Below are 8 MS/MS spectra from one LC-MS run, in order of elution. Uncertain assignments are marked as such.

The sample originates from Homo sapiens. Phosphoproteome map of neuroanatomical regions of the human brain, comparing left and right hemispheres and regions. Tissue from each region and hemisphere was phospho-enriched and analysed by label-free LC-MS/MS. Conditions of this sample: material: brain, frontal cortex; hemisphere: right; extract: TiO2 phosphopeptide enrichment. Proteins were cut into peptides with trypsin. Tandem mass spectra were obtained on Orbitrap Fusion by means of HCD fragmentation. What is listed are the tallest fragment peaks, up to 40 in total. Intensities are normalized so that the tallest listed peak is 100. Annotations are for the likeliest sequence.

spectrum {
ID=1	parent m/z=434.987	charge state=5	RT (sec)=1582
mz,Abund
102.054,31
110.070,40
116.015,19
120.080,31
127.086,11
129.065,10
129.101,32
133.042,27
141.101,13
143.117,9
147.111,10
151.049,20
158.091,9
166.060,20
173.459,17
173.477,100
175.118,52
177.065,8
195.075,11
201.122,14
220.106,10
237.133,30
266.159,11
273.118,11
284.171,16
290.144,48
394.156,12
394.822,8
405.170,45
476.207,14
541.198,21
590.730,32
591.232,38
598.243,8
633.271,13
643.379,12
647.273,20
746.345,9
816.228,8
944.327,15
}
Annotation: {"175.118": "y1", "290.144": "y2", "405.170": "y3", "476.207": "y4", "237.133": "b2", "590.730": "b9(2+)", "394.156": "b9(3+)", "647.273": "b10(2+)", "158.091": "y1-NH3", "273.118": "y2-NH3", "102.054": "imm E", "110.070": "imm H", "133.042": "imm C(cam)", "591.232": "b9(2+)+i"}
Peptide: VHKEC(cam)C(cam)H(cam)GDLLEC(cam)ADDR - doubtful, 15% or VHK(cam)EC(cam)C(cam)HGDLLEC(cam)ADDR - doubtful, 10% or VHKE(cam)C(cam)C(cam)HGDLLEC(cam)ADDR - doubtful, 5% or something else - leaning, 70%
The peaks do not settle the modification site.

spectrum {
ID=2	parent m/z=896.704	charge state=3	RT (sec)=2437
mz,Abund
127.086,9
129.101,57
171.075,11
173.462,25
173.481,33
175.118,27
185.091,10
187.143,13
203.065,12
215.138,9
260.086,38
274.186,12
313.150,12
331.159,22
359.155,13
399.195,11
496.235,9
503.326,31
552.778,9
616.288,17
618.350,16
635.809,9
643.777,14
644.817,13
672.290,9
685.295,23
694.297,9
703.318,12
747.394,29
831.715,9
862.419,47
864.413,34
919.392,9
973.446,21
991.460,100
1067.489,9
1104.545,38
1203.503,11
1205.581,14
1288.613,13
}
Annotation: {"175.118": "y1", "274.186": "y2", "503.326": "y4", "618.350": "y5", "747.394": "y6", "862.419": "y7", "991.460": "y8", "496.235": "y8(2+)", "1104.545": "y9", "552.778": "y9(2+)", "1205.581": "y10", "203.065": "b2", "260.086": "b3", "359.155": "b4", "616.288": "b6", "703.318": "b7", "919.392": "b9", "973.446": "y8-H2O", "644.817": "y11-H3PO4(2+)", "685.295": "y11-NH3(2+)", "1203.503": "b12-H3PO4", "331.159": "a4", "187.143": "internal-TI-CO", "215.138": "internal-TI"}
Peptide: SDGVKESSES(ph)TNT(ph)TIEDEDTKVR as its M+1 isotope - tentative, 50% or SDGVKESSES(ph)TNTT(ph)IEDEDTKVR as its M+1 isotope - doubtful, 15% or SDGVKESSEST(ph)NT(ph)TIEDEDTKVR as its M+1 isotope - doubtful, 15% or SDGVKESSES(ph)T(ph)NTTIEDEDTKVR as its M+1 isotope - doubtful, 5% or something else - doubtful, 15%
The peaks do not settle the modification site.
Protein: Calcium/calmodulin-dependent protein kinase type II subunit alpha (CAMK2A, Q9UQM7)
Residues: 324-346

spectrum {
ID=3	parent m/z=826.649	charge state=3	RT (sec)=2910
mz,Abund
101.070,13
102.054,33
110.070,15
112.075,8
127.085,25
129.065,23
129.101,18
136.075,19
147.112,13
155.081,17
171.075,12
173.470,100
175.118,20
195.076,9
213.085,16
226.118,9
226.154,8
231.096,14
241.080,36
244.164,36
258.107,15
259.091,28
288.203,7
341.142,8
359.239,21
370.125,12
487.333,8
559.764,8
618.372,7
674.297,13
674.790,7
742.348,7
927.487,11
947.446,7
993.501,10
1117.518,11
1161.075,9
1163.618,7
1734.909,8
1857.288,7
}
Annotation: {"175.118": "y1", "288.203": "y2", "359.239": "y3", "487.333": "y4", "618.372": "y5", "129.065": "b2", "258.107": "b3", "1117.518": "y10-H3PO4", "674.297": "y12-H3PO4(2+)", "101.070": "a2", "102.054": "imm E"}
Peptide: GAEEEEEEEDDDS(ph)GEEMKALR as its M+1 isotope - fairly confident, 90%
Bonds covered: 7 of 20
Protein: Dematin (DMTN, Q08495)
Residues: 214-234

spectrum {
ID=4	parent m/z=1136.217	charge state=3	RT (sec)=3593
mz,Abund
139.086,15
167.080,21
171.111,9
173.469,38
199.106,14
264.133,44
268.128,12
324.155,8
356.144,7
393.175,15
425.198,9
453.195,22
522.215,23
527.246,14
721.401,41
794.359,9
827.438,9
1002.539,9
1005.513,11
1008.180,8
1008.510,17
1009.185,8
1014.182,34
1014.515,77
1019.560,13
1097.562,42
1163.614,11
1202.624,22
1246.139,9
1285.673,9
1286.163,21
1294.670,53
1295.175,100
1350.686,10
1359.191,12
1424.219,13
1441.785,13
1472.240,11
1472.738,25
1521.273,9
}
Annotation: {"1019.560": "y10", "1441.785": "y14", "721.401": "y14(2+)", "827.438": "y16(2+)", "1005.513": "y20(2+)", "199.106": "b2", "1002.539": "y10-NH3", "1285.673": "y26-H3PO4(2+)", "268.128": "b3-H2O", "171.111": "a2"}
Peptide: TPSPPEEPSPLPS(ph)PTASPN(deam)HTLAPASPAPARPR as its M+1 isotope - tentative, 60% or something else - tentative, 40%

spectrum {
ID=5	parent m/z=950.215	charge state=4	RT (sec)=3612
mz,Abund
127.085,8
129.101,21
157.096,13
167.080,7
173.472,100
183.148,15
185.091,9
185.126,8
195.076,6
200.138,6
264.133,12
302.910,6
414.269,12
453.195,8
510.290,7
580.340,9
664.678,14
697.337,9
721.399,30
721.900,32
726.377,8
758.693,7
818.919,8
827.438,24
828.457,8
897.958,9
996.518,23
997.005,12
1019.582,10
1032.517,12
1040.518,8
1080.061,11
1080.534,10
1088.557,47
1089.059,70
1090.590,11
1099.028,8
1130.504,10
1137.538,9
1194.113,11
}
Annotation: {"1019.582": "y10", "510.290": "y10(2+)", "1090.590": "y11", "721.399": "y14(2+)", "827.438": "y16(2+)", "1137.538": "y22(2+)", "758.693": "y22(3+)", "1194.113": "y23(2+)", "185.126": "b2", "414.269": "b4", "1130.504": "b10", "818.919": "y16-NH3(2+)", "897.958": "y18-NH3(2+)", "996.518": "y20-H2O(2+)", "997.005": "y20-NH3(2+)", "1080.534": "y21-NH3(2+)", "1088.557": "y22-H3PO4(2+)", "580.340": "b6-H3PO4", "1032.517": "b10-H3PO4", "697.337": "b13-H2O(2+)", "157.096": "internal-PS-CO", "167.080": "internal-PS-H2O", "185.091": "internal-PS", "200.138": "internal-AK", "453.195": "internal-PPEE", "721.900": "y14(2+)+i", "1089.059": "y22-H3PO4(2+)+i"}
Peptide: IAKTPS(ph)PPEEPSPLPS(ph)PTASPN(deam)HTLAPASPAPARPR - fairly confident, 90%
Bonds covered: 9 of 35
Protein: Amphiphysin (AMPH, P49418)
Residues: 257-292

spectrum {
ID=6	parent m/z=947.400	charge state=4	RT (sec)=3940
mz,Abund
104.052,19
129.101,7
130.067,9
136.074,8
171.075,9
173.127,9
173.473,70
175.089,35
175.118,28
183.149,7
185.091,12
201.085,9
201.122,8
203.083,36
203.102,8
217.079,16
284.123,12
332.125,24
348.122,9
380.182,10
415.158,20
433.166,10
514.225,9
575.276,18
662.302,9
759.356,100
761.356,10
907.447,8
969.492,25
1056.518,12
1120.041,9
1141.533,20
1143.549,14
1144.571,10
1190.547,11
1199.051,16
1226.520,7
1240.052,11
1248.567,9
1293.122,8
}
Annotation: {"175.118": "y1", "575.276": "y5", "662.302": "y6", "759.356": "y7", "380.182": "y7(2+)", "969.492": "y9", "1056.518": "y10", "1143.549": "y11", "203.083": "b2", "332.125": "b3", "907.447": "y17-H3PO4(2+)", "415.158": "b4-H2O", "514.225": "b5-H2O", "175.089": "a2", "173.127": "internal-TV-CO", "185.091": "internal-SP", "201.085": "internal-AE", "201.122": "internal-TV", "217.079": "internal-DT", "104.052": "imm M"}
Peptide: MAETVDTS(ph)EMVNGATEQRTSS(ph)KESSPIPSPTSDR as its M+1 isotope - doubtful, 10% or MAETVDTSEMVNGAT(ph)EQRTSS(ph)KESSPIPSPTSDR as its M+1 isotope - doubtful, 10% or MAETVDTS(ph)EMVNGATEQRTS(ph)SKESSPIPSPTSDR as its M+1 isotope - doubtful, 10% or MAETVDTSEMVNGAT(ph)EQRTS(ph)SKESSPIPSPTSDR as its M+1 isotope - doubtful, 10% or something else - tentative, 60%
The peaks do not settle the modification site.

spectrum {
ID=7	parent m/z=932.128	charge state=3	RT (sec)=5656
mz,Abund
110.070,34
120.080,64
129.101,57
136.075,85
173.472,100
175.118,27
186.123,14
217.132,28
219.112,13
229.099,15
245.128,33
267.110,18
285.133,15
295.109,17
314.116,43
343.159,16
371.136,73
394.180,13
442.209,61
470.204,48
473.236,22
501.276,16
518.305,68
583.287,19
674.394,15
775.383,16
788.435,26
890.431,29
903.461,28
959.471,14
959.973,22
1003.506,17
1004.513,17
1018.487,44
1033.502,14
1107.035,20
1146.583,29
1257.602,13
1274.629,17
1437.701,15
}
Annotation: {"175.118": "y1", "518.305": "y4", "674.394": "y6", "788.435": "y7", "903.461": "y8", "1018.487": "y9", "1146.583": "y10", "1274.629": "y11", "1437.701": "y12", "959.471": "y16(2+)", "314.116": "b3", "371.136": "b4", "470.204": "b5", "583.287": "b6", "501.276": "y4-NH3", "229.099": "a2", "442.209": "a5", "217.132": "internal-PF-CO", "245.128": "internal-PF", "285.133": "internal-FH", "110.070": "imm H", "120.080": "imm F", "136.075": "imm Y", "959.973": "y16(2+)+i"}
Peptide: C(pyrocam)IGGVIFFHETLYQKDDNGVPFVR - leaning, 70% or something else - doubtful, 30%

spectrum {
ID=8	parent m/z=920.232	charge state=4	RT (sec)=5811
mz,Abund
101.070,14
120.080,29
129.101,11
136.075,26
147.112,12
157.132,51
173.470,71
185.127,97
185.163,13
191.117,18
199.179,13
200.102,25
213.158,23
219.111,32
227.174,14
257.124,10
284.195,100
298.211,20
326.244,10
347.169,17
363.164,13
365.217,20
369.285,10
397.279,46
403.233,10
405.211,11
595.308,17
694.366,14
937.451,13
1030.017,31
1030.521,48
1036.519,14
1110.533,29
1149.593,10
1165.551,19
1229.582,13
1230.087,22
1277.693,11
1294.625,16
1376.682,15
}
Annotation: {"147.112": "y1", "365.217": "y3", "595.308": "y5", "694.366": "y6", "937.451": "y8", "1036.519": "y9", "1149.593": "y10", "1277.693": "y11", "1030.017": "y17(2+)", "1294.625": "y21(2+)", "185.127": "b2", "284.195": "b3", "397.279": "b4", "129.101": "y1-H2O", "1165.551": "y19-NH3(2+)", "1229.582": "y20-NH3(2+)", "157.132": "a2", "369.285": "a4", "185.163": "internal-LV-CO", "191.117": "internal-AF-CO", "199.179": "internal-LI-CO", "200.102": "internal-AQ", "213.158": "internal-LV", "219.111": "internal-AF", "227.174": "internal-LI", "257.124": "internal-QQ", "298.211": "internal-LIA", "347.169": "internal-FAQ", "363.164": "internal-AQY", "405.211": "internal-QYL", "101.070": "imm Q", "120.080": "imm F", "136.075": "imm Y", "1030.521": "y17(2+)+i", "1230.087": "y20-NH3(2+)+i"}
Peptide: ALVLIAFAQYLQQC(cam)PFEDH(cam)VKLVNEVTEFAK - doubtful, 20% or ALVLIAFAQYLQQC(cam)PFE(cam)DHVKLVNEVTEFAK - doubtful, 10% or ALVLIAFAQYLQQC(cam)PFED(cam)HVKLVNEVTEFAK - doubtful, 5% or something else - leaning, 65%
The peaks do not settle the modification site.